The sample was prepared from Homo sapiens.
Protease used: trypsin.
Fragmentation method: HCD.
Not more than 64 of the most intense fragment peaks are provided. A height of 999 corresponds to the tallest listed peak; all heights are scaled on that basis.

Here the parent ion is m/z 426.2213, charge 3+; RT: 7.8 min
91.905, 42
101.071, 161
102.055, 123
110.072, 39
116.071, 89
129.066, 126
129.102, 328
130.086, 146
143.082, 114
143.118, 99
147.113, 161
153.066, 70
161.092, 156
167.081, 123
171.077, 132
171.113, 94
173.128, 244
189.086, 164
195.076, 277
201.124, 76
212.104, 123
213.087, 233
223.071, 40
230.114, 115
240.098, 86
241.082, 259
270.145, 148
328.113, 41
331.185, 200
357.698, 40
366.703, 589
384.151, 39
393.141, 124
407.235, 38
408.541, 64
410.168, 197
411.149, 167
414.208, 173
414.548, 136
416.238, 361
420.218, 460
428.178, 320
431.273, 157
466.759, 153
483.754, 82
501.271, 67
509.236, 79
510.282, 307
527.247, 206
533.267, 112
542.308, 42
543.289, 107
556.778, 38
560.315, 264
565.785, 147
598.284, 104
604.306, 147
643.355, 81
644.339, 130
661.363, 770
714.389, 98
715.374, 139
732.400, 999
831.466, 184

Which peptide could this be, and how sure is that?
QESTVATERQK
Confidence: confident
Alternative assignments: none

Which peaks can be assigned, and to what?
y1 +K (147.11); y3 +RQ (431.27); y4 +E (560.32); y5 +T (661.36); y5++ (331.19); y6 +A (732.40); y6++ (366.70); y7 +V (831.47); y7++ (416.24); y8++ +T (466.76); y9++ +S (510.28); y1-H2O (129.10); y1-NH3 (130.09); y4-H2O (542.31); y4-NH3 (543.29); y5-H2O (643.36); y5-NH3 (644.34); y6-H2O (714.39); y6-NH3 (715.37); y6-H2O++ (357.70); y7-H2O++ (407.24); y9-H2O++ (501.27); b2-H2O (240.10); b2-NH3 (241.08); b3-NH3 (328.11); b4-H2O (428.18); b5-H2O (527.25); b6-H2O (598.28); a1 (101.07); a2 (230.11); parent-H2O+++ (420.22); int VA-CO (143.12); int ST-CO (161.09); int ST-H2O (171.08); int VA (171.11); int TV-CO (173.13); int ST (189.09); int TV (201.12); int ERQ (414.21); imm E (102.06)